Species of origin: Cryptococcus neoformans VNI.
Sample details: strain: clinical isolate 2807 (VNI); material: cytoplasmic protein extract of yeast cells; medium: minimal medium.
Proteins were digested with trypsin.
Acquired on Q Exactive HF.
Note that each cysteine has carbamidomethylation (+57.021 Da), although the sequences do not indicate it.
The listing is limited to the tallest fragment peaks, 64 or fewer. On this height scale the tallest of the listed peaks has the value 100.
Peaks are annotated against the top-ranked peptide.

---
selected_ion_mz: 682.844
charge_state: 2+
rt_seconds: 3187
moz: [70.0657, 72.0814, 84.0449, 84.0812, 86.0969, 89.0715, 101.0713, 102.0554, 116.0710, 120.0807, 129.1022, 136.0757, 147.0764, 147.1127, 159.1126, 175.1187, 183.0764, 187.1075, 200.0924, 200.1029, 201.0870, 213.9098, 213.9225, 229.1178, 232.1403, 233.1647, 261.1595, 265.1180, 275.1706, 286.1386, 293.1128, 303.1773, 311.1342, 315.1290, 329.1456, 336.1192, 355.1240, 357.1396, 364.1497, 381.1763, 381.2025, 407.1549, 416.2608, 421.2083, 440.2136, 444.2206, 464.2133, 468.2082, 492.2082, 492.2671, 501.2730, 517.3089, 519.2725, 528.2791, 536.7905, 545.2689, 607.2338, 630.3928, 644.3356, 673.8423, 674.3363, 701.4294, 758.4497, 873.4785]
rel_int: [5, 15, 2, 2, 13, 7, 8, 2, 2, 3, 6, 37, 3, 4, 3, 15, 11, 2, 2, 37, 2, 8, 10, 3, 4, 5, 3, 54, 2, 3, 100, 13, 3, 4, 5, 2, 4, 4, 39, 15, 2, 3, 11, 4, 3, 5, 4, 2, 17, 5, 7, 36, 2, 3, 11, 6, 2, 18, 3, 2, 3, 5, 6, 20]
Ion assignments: 84.0449 [immonium E-H2O], 86.0969 [immonium L/I], 101.0713 [immonium Q], 102.0554 [immonium E], 136.0757 [immonium Y], 175.1187 [y1+], 183.0764 [int EA-H2O], 200.1029 [int AQ], 201.0870 [int EA], 265.1180 [a2+], 293.1128 [b2+], 303.1773 [y2+], 311.1342 [int EAQ-H2O], 315.1290 [int AQD], 329.1456 [int EAQ], 364.1497 [b3+], 416.2608 [y3+], 464.2133 [a4+], 492.2082 [b4+], 492.2671 [y9-H2O++], 501.2730 [y9++], 517.3089 [y4+], 528.2791 [y10-NH3++], 536.7905 [y10++], 607.2338 [b5+], 630.3928 [y5+], 673.8423 [precursor-H2O++], 674.3363 [precursor-NH3++], 701.4294 [y6+], 758.4497 [y7+], 873.4785 [y8+]
Rank 1: YEAQDGAITLQR, probability 0.99
Chemical formula: C58H93N17O21
Intensity explained: 77%
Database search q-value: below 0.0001
Protein match: Fatty acid synthase subunit beta, fungi type (CNAG_02099, J9VVH4)
Protein positions: 2144-2155
Neutral mass: 1363.673 Da
Residues the ladder does not order: Y1-E2
Apparently also in the isolation window: IDGYAAQVTPDGR, 2+, precursor 681.84. Ions: 229.1178 [b2+], 232.1403 [y2+], 286.1386 [b3+], 444.2206 [y4+], 545.2689 [y5+], 644.3356 [y6+]